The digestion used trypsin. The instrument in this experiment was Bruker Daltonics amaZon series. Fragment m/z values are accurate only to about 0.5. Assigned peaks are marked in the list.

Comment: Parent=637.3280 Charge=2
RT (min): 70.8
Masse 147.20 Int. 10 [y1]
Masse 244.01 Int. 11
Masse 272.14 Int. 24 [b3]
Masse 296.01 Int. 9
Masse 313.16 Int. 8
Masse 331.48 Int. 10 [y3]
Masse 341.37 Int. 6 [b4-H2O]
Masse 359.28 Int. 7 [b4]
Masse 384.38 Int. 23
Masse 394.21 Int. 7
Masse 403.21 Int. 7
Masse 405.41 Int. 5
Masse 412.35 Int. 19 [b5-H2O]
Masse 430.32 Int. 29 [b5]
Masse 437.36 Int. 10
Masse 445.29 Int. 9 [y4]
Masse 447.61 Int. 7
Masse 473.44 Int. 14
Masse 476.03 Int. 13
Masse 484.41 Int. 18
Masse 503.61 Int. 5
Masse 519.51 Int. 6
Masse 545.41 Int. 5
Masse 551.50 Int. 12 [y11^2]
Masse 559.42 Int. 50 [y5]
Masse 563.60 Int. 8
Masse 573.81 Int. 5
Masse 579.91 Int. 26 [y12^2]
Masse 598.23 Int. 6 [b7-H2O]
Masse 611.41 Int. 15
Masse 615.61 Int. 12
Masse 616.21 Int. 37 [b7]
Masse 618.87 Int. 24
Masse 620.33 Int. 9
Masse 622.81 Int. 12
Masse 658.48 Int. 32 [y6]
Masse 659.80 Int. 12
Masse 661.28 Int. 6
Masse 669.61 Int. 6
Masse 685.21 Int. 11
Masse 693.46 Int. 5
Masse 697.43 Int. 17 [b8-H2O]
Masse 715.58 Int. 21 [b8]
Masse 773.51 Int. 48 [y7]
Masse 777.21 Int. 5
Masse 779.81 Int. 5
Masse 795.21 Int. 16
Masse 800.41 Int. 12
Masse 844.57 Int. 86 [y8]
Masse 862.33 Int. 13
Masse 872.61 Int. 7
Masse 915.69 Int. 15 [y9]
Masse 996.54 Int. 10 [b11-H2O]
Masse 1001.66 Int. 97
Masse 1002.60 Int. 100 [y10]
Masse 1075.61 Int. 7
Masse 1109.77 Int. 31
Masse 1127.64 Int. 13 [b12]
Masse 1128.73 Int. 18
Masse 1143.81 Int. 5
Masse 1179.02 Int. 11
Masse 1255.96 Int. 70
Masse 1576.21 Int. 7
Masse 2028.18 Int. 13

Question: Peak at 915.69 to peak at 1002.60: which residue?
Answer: A residue mass of 87.03, that of serine (S), matches the observed gap of 86.91.

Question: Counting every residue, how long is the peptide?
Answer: The peptide has 13 residues.

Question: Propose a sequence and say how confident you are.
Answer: DGVSAADVNNALK - confident

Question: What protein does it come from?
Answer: Glyceraldehyde-3-phosphate dehydrogenase (gap, A0A975GEV8), residues 251 to 263.

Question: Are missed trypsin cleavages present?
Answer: No, none.